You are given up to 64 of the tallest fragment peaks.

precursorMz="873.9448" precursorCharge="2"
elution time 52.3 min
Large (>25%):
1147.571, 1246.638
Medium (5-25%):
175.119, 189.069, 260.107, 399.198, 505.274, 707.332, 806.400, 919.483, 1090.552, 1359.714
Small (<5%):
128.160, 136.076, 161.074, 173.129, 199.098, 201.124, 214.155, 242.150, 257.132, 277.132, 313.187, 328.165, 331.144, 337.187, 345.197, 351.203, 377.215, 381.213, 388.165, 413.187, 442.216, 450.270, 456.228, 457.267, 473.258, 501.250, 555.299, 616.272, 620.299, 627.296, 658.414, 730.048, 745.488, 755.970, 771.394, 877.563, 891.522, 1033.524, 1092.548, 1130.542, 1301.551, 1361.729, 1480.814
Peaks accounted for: a2 161.07; y1 175.12; b2 189.07; internal QL-CO 214.16; internal QL 242.15; b3 260.11; internal AQL 313.19; internal MAQ 331.14; y3 377.22; b4 388.17; b5 501.25; y4 505.27; y5 620.30; y6 707.33; y15-NH3++ 771.39; y7 806.40; y8 919.48; y9 1033.52; y10 1090.55; y11-NH3 1130.54; y11 1147.57; y12 1246.64; y13 1359.71
Top candidate: GMAQLVGGNLVSDQTTR
Reliability: 0.99
Not ruled out: none found
Formula: C71H123N23O26S; Cleavages seen: 14 of 16; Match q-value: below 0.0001; Protein's organism: Schistosoma mansoni; Observed mass: 1745.875 Da

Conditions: Sample species: Schistosoma mansoni. The sample: material: esophageal fragment; time: adult, 45 days after mouse infection. Protease used: trypsin.